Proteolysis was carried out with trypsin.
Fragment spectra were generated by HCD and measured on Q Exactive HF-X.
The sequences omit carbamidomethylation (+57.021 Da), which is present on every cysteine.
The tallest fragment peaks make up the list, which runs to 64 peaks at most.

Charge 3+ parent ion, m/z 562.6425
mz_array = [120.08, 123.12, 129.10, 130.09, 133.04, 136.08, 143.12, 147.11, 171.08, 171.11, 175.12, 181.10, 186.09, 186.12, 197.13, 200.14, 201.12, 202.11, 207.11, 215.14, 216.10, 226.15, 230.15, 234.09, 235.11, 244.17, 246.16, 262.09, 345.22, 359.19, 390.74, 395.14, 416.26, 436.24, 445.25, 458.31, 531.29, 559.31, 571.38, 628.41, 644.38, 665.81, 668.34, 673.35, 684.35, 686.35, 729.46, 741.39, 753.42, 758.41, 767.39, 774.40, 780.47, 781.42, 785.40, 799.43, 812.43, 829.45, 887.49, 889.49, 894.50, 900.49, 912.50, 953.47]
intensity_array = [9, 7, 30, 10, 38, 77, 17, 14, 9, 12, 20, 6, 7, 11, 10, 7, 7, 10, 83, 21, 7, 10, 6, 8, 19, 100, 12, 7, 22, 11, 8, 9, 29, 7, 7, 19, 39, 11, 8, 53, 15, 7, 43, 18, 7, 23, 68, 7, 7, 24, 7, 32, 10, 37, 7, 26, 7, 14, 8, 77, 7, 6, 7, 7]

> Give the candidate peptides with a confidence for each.
EIGRTEIITNSLDPK
Confidence: 0.99

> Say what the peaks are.
147.11: y1, 244.17: y2, 359.19: y3, 559.31: y5, 673.35: y6, 774.40: y7, 887.49: y8, 686.35: b6, 799.43: b7, 129.10: y1-H2O, 130.09: y1-NH3, 226.15: y2-H2O, 668.34: b6-H2O, 781.42: b7-H2O, 894.50: b8-H2O, 215.14: a2

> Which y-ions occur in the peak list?
y1, y2, y3, y5, y6, y7 and y8.